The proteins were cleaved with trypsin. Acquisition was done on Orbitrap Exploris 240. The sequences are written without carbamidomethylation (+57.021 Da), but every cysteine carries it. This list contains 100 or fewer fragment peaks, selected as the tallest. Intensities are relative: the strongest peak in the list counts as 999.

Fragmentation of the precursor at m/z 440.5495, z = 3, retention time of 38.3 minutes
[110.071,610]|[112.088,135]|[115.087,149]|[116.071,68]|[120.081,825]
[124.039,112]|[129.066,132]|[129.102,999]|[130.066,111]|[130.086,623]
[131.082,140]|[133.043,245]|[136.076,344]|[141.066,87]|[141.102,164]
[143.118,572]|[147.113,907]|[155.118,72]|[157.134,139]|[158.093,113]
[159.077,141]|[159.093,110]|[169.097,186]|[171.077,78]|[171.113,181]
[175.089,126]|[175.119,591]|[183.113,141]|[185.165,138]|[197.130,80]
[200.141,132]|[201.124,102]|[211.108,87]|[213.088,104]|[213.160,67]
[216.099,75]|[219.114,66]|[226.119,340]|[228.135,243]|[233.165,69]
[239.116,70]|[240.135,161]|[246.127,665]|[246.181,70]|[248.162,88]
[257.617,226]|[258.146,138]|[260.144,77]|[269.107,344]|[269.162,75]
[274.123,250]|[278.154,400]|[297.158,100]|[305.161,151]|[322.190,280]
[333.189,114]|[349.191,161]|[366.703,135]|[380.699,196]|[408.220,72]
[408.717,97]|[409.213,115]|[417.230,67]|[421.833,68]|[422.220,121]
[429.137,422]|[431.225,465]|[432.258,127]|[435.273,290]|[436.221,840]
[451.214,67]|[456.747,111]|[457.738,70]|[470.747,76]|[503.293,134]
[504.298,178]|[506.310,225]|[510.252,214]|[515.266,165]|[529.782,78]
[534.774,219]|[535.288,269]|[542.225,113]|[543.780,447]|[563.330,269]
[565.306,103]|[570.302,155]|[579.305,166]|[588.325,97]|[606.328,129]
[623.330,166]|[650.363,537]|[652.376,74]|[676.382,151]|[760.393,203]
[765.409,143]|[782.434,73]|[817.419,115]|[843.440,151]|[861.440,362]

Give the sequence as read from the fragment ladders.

From precursor m/z 440.5495 and charge 3+, the neutral mass comes to 1318.627 Da.

y series, C-terminal residue first, counted from water plus a proton (19.018):
y1 175.119: +156.101 = R
y2 322.190: +147.071 = F
y3 435.273: +113.083 = L/I
y4 506.310: +71.037 = A
y5 563.330: +57.020 = G
y6 650.363: +87.033 = S
Step from the last y ion to MH+: 669.27 = a gap of unknown composition

Here is the b series, read from the N-terminus and starting from a proton (1.007):
b2 269.107: +268.100 = a mass that would fit H + M
b3 429.137: +160.030 = C(+57.02)
b4 542.225: +113.088 = L/I

The complement of y 650.363 lies 128.05 from b 542.225: Q

Result: [gap 268.100]CLQSGALFR, incomplete where a mass is shown. L stands for leucine or isoleucine, which have the same mass.

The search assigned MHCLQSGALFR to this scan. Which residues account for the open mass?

MH accounts for the 268.100 gap (calc. 268.099).
The peptide's calculated mass is 1318.627 Da.

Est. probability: 0.99
Ion assignments: 110.07 imm H, 112.09 imm R-NH3, 120.08 imm F, 133.04 imm C(cam), 158.09 y1-NH3, 175.12 y1, 216.10 int SGA, 269.11 b2, 305.16 y2-NH3, 322.19 y2, 429.14 b3, 435.27 y3, 506.31 y4, 542.23 b4, 563.33 y5, 650.36 y6
Looks chimeric with: CIVHIHTPAGAAVSAMK (4+), giving 147.11 y1, 274.12 b2, 278.15 y2, 349.19 y3, 436.22 y4, 510.25 b4, 535.29 y5, 606.33 y6, 623.33 b5, 760.39 b6, 861.44 b7